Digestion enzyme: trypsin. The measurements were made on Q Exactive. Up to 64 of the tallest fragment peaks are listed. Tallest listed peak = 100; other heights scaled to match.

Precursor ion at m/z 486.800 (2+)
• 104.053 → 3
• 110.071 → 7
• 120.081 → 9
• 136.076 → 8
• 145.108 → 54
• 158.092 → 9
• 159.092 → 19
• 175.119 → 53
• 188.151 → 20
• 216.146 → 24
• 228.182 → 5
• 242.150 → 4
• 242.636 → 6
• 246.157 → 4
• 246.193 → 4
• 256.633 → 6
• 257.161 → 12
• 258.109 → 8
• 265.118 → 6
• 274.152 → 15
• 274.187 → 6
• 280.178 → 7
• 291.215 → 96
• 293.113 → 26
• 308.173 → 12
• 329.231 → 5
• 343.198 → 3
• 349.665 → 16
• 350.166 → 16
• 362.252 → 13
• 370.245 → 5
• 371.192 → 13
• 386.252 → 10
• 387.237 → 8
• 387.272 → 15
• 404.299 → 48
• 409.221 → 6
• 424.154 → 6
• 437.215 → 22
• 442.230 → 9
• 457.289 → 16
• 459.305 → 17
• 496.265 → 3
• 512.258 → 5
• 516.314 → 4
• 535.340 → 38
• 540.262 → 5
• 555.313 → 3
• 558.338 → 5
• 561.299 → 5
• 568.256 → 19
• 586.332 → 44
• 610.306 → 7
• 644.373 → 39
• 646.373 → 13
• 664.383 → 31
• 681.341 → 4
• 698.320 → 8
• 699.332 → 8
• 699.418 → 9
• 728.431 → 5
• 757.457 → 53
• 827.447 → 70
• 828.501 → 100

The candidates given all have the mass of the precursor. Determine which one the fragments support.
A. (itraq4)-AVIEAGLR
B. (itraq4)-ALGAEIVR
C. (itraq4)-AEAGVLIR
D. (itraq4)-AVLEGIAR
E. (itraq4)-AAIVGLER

B, sequence (itraq4)-ALGAEIVR. The b and y ion matches total 3 for A, 12 for B, 3 for C, 4 for D and 3 for E.

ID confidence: 0.99
Fragment ions: 145.11 intact tag, 158.09 y(1)-NH3, 175.12 y(1), 188.15 a(1), 216.15 b(1), 242.15 int(LGA), 257.16 y(2)-NH3, 258.11 int(GAE), 274.19 y(2), 329.23 b(2), 370.25 y(3)-NH3, 371.19 int(LGAE), 386.25 b(3), 387.27 y(3), 457.29 b(4), 516.31 y(4), 558.34 a(5), 586.33 b(5), 644.37 y(6), 699.42 b(6), 757.46 y(7)